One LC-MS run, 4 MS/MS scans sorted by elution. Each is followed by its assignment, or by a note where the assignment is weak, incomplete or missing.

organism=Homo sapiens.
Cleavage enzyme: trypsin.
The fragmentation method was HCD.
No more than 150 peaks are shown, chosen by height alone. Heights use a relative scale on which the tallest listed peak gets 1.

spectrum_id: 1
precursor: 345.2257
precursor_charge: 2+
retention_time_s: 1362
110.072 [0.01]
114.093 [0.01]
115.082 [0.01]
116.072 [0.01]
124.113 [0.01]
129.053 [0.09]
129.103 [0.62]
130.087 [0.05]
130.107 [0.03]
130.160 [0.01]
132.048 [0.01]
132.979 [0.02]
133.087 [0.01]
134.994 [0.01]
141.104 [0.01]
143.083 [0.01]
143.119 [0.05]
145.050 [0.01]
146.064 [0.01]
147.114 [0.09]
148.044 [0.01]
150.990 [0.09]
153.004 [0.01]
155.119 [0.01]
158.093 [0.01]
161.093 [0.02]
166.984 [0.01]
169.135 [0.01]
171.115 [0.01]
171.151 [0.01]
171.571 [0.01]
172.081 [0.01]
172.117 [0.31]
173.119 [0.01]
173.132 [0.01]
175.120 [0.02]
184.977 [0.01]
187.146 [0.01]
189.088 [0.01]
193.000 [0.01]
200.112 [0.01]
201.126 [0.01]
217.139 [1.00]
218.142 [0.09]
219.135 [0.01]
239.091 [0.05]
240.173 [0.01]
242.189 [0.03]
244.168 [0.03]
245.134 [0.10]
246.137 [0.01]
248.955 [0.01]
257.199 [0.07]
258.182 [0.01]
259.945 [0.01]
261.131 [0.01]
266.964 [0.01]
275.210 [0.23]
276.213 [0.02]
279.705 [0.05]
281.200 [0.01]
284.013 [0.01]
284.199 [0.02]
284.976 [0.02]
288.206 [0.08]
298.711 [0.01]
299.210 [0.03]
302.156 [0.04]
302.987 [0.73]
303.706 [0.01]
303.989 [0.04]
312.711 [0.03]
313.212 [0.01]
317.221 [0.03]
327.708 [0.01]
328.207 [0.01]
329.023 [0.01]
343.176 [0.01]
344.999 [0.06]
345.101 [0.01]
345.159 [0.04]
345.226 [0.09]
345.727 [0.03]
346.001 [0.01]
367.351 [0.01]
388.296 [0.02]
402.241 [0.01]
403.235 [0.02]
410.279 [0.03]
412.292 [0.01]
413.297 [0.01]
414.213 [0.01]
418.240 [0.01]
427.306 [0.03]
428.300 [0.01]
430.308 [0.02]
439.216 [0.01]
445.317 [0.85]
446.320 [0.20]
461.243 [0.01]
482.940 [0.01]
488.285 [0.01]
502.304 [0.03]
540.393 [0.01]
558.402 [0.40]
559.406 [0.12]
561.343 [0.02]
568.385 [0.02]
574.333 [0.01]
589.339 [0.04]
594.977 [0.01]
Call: MIGIKK
ID confidence: 98%
Chemical formula: C31H60N8O7S
Error: +9.1 ppm
Fragment ions: 147.114 is y1 | 275.210 is y2 | 388.296 is y3 | 445.317 is y4 | 558.402 is y5 | 279.705 is y5²⁺ | 245.134 is b2 | 302.156 is b3 | 129.103 is y1-H2O | 130.087 is y1-NH3 | 257.199 is y2-H2O | 258.182 is y2-NH3 | 427.306 is y4-H2O | 217.139 is a2 | 345.226 is precursor²⁺ | 143.119 is int(IG-CO) | 171.115 is int(IG) | 242.189 is int(IK) | 284.199 is int(IGI) | 299.210 is int(GIK) | 412.292 is int(IGIK) | 130.107 is y1-H2O isotope | 218.142 is a2 isotope | 246.137 is b2 isotope | 276.213 is y2 isotope | 345.727 is precursor²⁺ isotope | 413.297 is int(IGIK) isotope | 446.320 is y4 isotope | 559.406 is y5 isotope

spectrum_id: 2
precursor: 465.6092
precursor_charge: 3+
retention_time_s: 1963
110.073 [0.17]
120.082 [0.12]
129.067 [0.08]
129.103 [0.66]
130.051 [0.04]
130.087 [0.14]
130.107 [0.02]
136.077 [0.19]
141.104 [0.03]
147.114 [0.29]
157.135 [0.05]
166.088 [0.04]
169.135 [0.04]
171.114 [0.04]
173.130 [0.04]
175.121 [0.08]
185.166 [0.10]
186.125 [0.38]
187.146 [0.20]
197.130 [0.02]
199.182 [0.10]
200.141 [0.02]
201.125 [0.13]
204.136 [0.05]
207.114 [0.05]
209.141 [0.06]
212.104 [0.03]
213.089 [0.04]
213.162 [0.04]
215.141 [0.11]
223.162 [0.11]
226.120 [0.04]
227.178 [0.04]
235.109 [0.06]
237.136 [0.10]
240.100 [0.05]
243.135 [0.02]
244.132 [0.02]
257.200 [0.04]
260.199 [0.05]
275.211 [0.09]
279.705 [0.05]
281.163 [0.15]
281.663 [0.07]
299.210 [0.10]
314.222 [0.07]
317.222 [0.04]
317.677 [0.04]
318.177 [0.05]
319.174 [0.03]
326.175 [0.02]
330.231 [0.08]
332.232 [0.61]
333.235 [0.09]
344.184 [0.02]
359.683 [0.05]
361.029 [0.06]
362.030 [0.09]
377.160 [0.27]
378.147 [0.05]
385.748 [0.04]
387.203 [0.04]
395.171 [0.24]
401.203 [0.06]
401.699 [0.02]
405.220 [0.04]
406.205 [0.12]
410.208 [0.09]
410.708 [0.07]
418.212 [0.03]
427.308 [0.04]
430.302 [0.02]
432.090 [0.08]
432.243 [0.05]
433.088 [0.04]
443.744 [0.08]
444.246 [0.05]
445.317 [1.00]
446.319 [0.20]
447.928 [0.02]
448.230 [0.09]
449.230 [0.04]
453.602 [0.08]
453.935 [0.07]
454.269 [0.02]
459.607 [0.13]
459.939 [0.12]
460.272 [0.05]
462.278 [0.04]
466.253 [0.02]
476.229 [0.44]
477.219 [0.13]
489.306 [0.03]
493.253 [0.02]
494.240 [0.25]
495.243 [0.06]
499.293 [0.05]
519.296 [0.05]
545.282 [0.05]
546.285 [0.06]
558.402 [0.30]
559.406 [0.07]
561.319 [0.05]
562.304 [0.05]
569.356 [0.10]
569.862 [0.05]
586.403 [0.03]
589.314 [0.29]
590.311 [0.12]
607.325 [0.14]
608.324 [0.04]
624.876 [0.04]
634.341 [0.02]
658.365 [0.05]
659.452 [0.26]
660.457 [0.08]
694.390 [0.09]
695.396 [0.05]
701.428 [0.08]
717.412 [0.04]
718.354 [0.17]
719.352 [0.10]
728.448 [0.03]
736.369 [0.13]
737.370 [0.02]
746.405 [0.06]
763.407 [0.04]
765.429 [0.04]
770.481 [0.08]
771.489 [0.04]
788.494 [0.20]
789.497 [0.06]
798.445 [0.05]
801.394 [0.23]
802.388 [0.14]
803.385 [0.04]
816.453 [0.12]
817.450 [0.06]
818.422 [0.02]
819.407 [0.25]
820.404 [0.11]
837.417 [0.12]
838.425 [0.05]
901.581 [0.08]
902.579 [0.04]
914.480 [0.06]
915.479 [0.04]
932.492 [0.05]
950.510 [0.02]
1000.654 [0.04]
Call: QQ(deam)HVIETLIGKK
ID confidence: 70%
Runners-up: Q(deam)QHVIETLIGKK - 30%
The doubt is over which residue is modified.
Fragment ions (top candidate): 147.114 is y1 | 275.211 is y2 | 332.232 is y3 | 445.317 is y4 | 223.162 is y4²⁺ | 558.402 is y5 | 279.705 is y5²⁺ | 659.452 is y6 | 330.231 is y6²⁺ | 788.494 is y7 | 901.581 is y8 | 1000.654 is y9 | 569.356 is y10²⁺ | 395.171 is b3 | 494.240 is b4 | 607.325 is b5 | 736.369 is b6 | 837.417 is b7 | 950.510 is b8 | 129.103 is y1-H2O | 130.087 is y1-NH3 | 257.200 is y2-H2O | 314.222 is y3-H2O | 427.308 is y4-H2O | 770.481 is y7-H2O | 385.748 is y7-H2O²⁺ | 624.876 is y11-H2O²⁺ | 240.100 is b2-H2O | 377.160 is b3-H2O | 378.147 is b3-NH3 | 476.229 is b4-H2O | 589.314 is b5-H2O | 718.354 is b6-H2O | 359.683 is b6-H2O²⁺ | 819.407 is b7-H2O | 410.208 is b7-H2O²⁺ | 932.492 is b8-H2O | 459.607 is precursor-H2O³⁺ | 171.114 is int(IG) | 185.166 is int(VI-CO) | 186.125 is int(GK) | 187.146 is int(TL-CO) | 197.130 is int(TL-H2O) | 199.182 is int(LI-CO) | 209.141 is int(HV-CO) | 213.162 is int(VI) | 215.141 is int(TL) | 227.178 is int(LI) | 237.136 is int(HV) | 243.135 is int(IE) | 299.210 is int(IGK) | 326.175 is int(IET-H2O) | 344.184 is int(IET) | 110.073 is H immonium | 130.107 is y1-H2O isotope | 333.235 is y3 isotope | 410.708 is b7-H2O²⁺ isotope | 446.319 is y4 isotope | 459.939 is precursor-H2O³⁺ isotope | 460.272 is precursor-H2O³⁺ 2nd isotope | 495.243 is b4 isotope | 559.406 is y5 isotope | 569.862 is y10²⁺ isotope | 608.324 is b5 isotope | 660.457 is y6 isotope | 719.352 is b6-H2O isotope | 737.370 is b6 isotope | 771.489 is y7-H2O isotope | 789.497 is y7 isotope | 820.404 is b7-H2O isotope | 838.425 is b7 isotope | 902.579 is y8 isotope

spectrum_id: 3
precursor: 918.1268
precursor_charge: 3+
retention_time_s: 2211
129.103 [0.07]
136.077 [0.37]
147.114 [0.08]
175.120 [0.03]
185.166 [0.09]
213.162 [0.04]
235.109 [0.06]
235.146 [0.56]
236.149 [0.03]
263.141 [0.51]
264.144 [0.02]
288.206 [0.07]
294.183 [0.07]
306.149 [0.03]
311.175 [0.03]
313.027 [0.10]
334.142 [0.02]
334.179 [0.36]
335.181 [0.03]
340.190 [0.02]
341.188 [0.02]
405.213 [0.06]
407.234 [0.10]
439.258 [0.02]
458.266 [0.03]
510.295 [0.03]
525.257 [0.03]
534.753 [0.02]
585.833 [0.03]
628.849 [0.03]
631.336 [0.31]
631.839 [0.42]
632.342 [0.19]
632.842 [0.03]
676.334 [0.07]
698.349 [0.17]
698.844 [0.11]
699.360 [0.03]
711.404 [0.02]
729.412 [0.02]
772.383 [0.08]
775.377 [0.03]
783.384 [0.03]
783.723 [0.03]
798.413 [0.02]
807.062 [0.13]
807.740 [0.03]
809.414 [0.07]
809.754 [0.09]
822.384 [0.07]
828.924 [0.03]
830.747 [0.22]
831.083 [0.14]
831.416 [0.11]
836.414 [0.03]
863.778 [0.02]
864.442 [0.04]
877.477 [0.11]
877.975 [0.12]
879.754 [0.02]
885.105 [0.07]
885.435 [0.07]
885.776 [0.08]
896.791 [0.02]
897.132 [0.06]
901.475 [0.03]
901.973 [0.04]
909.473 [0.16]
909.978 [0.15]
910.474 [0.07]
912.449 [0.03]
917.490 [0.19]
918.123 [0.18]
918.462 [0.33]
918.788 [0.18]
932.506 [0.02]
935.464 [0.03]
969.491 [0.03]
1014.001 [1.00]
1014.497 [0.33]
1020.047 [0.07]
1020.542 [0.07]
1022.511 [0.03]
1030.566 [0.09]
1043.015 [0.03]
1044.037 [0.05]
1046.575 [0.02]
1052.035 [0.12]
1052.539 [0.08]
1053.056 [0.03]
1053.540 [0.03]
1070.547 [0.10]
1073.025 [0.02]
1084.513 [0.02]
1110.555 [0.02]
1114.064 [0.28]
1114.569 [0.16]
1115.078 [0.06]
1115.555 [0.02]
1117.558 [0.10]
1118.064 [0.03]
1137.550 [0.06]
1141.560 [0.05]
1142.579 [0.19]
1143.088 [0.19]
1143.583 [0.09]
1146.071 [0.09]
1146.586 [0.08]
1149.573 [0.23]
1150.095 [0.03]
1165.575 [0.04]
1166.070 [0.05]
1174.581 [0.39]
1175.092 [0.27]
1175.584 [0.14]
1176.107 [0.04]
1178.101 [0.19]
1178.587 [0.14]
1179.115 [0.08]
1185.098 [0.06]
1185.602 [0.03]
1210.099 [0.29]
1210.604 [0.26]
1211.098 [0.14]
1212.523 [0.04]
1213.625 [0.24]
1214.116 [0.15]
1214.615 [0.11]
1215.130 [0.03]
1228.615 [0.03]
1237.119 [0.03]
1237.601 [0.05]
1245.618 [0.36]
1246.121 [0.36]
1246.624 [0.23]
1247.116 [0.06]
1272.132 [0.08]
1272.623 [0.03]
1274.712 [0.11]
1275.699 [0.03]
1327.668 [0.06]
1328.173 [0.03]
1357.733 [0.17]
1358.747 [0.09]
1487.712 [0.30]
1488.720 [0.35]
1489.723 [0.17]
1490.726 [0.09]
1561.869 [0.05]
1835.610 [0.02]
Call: VYAAGGMGLDLRPHNHLQHYDM(ox)LK
ID confidence: 90%
Chemical formula: C121H186N36O34S2
Error: +7.7 ppm
Fragment ions: 147.114 is y1 | 407.234 is y3 | 822.384 is y6 | 909.473 is y14²⁺ | 1052.035 is y17²⁺ | 1117.558 is y18²⁺ | 1146.071 is y19²⁺ | 1174.581 is y20²⁺ | 1210.099 is y21²⁺ | 1245.618 is y22²⁺ | 830.747 is y22³⁺ | 885.105 is y23³⁺ | 263.141 is b2 | 334.179 is b3 | 405.213 is b4 | 129.103 is y1-H2O | 458.266 is y4-CH4SO | 877.477 is y14-CH4SO²⁺ | 1114.064 is y19-CH4SO²⁺ | 1137.550 is y19-NH3²⁺ | 1142.579 is y20-CH4SO²⁺ | 1165.575 is y20-H2O²⁺ | 1178.101 is y21-CH4SO²⁺ | 1213.625 is y22-CH4SO²⁺ | 1237.119 is y22-NH3²⁺ | 836.414 is b16-H2O²⁺ | 235.146 is a2 | 896.791 is precursor-CH4SO³⁺ | 912.449 is precursor-NH3³⁺ | 918.123 is precursor³⁺ | 306.149 is int(YAA) | 136.077 is Y immonium | 236.149 is a2 isotope | 264.144 is b2 isotope | 335.181 is b3 isotope | 831.083 is y22³⁺ isotope | 831.416 is y22³⁺ 2nd isotope | 877.975 is y14-CH4SO²⁺ isotope | 885.435 is y23³⁺ isotope | 885.776 is y23³⁺ 2nd isotope | 897.132 is precursor-CH4SO³⁺ isotope | 909.978 is y14²⁺ isotope | 910.474 is y14²⁺ 2nd isotope | 918.462 is precursor³⁺ isotope | 918.788 is precursor³⁺ 2nd isotope | 1052.539 is y17²⁺ isotope | 1114.569 is y19-CH4SO²⁺ isotope | 1115.078 is y19-CH4SO²⁺ 2nd isotope | 1118.064 is y18²⁺ isotope | 1143.088 is y20-CH4SO²⁺ isotope | 1143.583 is y20-CH4SO²⁺ 2nd isotope | 1166.070 is y20-H2O²⁺ isotope | 1175.092 is y20²⁺ isotope | 1175.584 is y20²⁺ 2nd isotope | 1210.604 is y21²⁺ isotope | 1211.098 is y21²⁺ 2nd isotope | 1214.116 is y22-CH4SO²⁺ isotope | 1214.615 is y22-CH4SO²⁺ 2nd isotope | 1246.121 is y22²⁺ isotope | 1246.624 is y22²⁺ 2nd isotope | 1247.116 is y22²⁺ 3rd isotope

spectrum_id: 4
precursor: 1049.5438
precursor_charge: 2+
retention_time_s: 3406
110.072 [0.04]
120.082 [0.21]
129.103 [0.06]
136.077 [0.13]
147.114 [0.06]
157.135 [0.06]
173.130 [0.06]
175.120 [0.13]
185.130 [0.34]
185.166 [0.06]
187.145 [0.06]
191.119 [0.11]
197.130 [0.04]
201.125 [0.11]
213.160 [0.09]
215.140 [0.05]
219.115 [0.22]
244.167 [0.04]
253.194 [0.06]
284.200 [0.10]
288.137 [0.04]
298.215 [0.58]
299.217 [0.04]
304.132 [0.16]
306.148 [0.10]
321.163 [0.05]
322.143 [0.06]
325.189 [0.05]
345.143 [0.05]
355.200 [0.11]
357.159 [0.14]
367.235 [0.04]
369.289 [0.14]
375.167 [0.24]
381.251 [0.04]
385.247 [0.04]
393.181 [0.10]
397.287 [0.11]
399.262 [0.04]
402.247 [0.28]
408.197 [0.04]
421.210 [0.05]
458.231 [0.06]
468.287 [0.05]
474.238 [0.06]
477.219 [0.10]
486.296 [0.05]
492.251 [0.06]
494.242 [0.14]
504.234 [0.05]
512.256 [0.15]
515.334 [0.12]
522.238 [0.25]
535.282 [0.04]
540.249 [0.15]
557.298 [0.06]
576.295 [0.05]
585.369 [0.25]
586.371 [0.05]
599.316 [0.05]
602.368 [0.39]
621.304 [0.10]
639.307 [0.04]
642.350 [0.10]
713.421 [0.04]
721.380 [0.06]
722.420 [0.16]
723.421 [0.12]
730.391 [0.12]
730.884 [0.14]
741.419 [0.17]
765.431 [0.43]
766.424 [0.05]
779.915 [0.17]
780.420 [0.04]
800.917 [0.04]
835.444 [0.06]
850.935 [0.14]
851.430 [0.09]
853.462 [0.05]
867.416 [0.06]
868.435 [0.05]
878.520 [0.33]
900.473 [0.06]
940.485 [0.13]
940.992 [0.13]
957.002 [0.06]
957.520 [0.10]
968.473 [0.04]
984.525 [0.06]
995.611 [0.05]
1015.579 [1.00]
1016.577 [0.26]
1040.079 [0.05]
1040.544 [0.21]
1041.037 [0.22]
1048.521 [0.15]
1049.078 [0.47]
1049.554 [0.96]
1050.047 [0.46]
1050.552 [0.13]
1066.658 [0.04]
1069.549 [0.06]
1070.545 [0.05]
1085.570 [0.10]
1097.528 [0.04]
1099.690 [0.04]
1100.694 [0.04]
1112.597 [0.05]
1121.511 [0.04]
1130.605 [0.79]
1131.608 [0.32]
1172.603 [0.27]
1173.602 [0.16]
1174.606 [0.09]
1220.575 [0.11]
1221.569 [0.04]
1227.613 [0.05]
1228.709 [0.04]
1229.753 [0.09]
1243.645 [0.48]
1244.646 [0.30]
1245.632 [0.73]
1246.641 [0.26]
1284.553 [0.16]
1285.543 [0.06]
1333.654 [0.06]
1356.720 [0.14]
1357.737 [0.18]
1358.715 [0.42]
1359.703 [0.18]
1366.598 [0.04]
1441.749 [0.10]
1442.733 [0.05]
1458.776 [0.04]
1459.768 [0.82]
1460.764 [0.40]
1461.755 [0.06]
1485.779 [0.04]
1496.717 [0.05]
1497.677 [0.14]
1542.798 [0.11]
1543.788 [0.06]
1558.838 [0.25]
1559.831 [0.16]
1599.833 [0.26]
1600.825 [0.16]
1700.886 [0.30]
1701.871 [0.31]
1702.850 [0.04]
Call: AFSSFVTLDN(deam)HLYSLGGLR
ID confidence: 99%
Chemical formula: C96H144N24O29
Error: +9.5 ppm
Fragment ions: 175.120 is y1 | 402.247 is y4 | 515.334 is y5 | 602.368 is y6 | 765.431 is y7 | 878.520 is y8 | 1015.579 is y9 | 1130.605 is y10 | 1245.632 is y11 | 1358.715 is y12 | 1459.768 is y13 | 730.391 is y13²⁺ | 1558.838 is y14 | 779.915 is y14²⁺ | 940.485 is y17²⁺ | 219.115 is b2 | 306.148 is b3 | 393.181 is b4 | 540.249 is b5 | 853.462 is b8 | 968.473 is b9 | 1220.575 is b11 | 1333.654 is b12 | 1496.717 is b13 | 1112.597 is y10-H2O | 557.298 is y10-NH3²⁺ | 1227.613 is y11-H2O | 1441.749 is y13-H2O | 1442.733 is y13-NH3 | 721.380 is y13-H2O²⁺ | 288.137 is b3-H2O | 375.167 is b4-H2O | 522.238 is b5-H2O | 621.304 is b6-H2O | 835.444 is b8-H2O | 868.435 is b16-H2O²⁺ | 191.119 is a2 | 512.256 is a5 | 1040.544 is precursor-H2O²⁺ | 173.130 is int(VT-CO) | 187.145 is int(TL-CO) | 197.130 is int(TL-H2O) | 201.125 is int(VT) | 215.140 is int(TL) | 304.132 is int(FSS-H2O) | 322.143 is int(FSS) | 421.210 is int(SSFV) | 110.072 is H immonium | 120.082 is F immonium | 136.077 is Y immonium | 780.420 is y14²⁺ isotope | 940.992 is y17²⁺ isotope | 1016.577 is y9 isotope | 1041.037 is precursor-H2O²⁺ isotope | 1131.608 is y10 isotope | 1221.569 is b11 isotope | 1246.641 is y11 isotope | 1460.764 is y13 isotope | 1559.831 is y14 isotope